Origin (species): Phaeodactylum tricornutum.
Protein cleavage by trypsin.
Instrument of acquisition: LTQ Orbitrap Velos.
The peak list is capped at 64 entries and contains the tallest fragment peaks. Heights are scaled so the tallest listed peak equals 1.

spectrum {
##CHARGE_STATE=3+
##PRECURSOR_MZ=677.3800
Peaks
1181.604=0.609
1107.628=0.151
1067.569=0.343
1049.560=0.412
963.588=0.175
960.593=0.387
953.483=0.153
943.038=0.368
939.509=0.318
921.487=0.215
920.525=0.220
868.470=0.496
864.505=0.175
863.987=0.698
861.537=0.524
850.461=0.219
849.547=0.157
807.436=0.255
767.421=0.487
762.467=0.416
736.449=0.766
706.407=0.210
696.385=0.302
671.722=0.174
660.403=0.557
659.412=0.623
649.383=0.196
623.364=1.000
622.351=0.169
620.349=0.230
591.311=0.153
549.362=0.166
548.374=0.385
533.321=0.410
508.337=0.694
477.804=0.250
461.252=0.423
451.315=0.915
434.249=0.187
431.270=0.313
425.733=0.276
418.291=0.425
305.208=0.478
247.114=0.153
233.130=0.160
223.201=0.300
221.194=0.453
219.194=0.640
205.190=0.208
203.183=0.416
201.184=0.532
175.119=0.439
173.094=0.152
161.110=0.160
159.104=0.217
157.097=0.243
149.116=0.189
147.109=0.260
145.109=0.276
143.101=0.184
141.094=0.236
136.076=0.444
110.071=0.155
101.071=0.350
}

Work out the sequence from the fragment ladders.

The uncharged mass of the precursor at m/z 677.3800 (3+) is 2029.118 Da.

For the y series, read from the C-terminus and start from water plus a proton (19.018):
y1 451.315: +432.297 = K(+304.21)
y2 508.337: +57.022 = G
y3 623.364: +115.027 = D
y4 736.449: +113.085 = L/I
Mass difference, last y ion to MH+: 1293.68 = a stretch that the mass alone does not identify

b ions, from the N-terminus, starting at a proton (1.007):
b1 418.291: +417.284 = L/I with the terminal +304.21
b2 533.321: +115.030 = D
b3 696.385: +163.064 = Y
b4 767.421: +71.036 = A
b5 868.470: +101.049 = T
b6 939.509: +71.039 = A
b7 1067.569: +128.060 = Q
b8 1181.604: +114.035 = N

Across the two ladders, b 1181.604 to the complement of y 736.449: 113.08 = L/I

This spectrum was matched to [iTRAQ8plex]-LDYATAQNIIDGK[iTRAQ8plex], which has a computed mass of 2029.131 Da. These steps cannot tell L from I.

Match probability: 0.99
Marked peaks: 451.315 = y1, 508.337 = y2, 623.364 = y3, 736.449 = y4, 418.291 = b1, 533.321 = b2, 696.385 = b3, 767.421 = b4, 868.470 = b5, 939.509 = b6, 1067.569 = b7, 1181.604 = b8, 850.461 = b5-H2O, 921.487 = b6-H2O, 1049.560 = b7-H2O, 101.071 = imm(Q), 136.076 = imm(Y)